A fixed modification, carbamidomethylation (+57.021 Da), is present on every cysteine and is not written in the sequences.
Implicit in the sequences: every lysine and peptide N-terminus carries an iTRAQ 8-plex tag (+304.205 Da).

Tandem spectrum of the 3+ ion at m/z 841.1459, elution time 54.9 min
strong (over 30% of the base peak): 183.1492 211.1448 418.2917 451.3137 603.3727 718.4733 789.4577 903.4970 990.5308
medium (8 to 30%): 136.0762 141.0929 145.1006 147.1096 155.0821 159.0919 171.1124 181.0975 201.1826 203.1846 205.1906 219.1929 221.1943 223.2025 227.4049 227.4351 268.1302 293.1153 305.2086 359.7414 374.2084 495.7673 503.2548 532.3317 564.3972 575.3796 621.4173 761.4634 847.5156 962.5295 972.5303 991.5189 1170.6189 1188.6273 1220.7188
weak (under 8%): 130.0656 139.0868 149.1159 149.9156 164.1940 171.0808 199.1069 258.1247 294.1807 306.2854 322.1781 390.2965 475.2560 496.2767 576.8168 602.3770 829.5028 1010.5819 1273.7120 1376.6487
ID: INAWNSPTLPIYEPGLK, 0.99
Monoisotopic mass: 2520.4202 Da
Explained intensity: 74%
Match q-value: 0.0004
Order not fixed by the main ion series: P7-T8, P10-I11
Explained peaks: 718.4733 (y4), 183.1492 (LP-28 internal), 603.3727 (b3), 451.3137 (y1), 211.1448 (LP internal), 990.5308 (b6), 418.2917 (b1), 903.4970 (b5), 789.4577 (b4), 532.3317 (b2), 621.4173 (y3), 359.7414 (y4^2), 181.0975 (PT-18 internal), 1170.6189 (b8-18), 1188.6273 (b8), 136.0762 (imm(Y)), 305.2086 (intact tag), 159.0919 (imm(W)), 564.3972 (y2), 1220.7188 (y8), 374.2084 (PIY internal), 155.0821 (PG internal), 972.5303 (b6-18), 761.4634 (a4), 171.1124 (GL internal), 962.5295 (a6), 847.5156 (y5), 575.3796 (a3), 1010.5819 (y6), 258.1247 (AW internal), 390.2965 (a1), 199.1069 (PT internal), 829.5028 (y5-18)

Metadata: Sample: Capra hircus. Recorded for this sample: strain: Anhui white goat; material: ovary; itraq mix: prepubertal and pubertal ovaries. Protein cleavage by trypsin. The measurements were made on Q Exactive HF.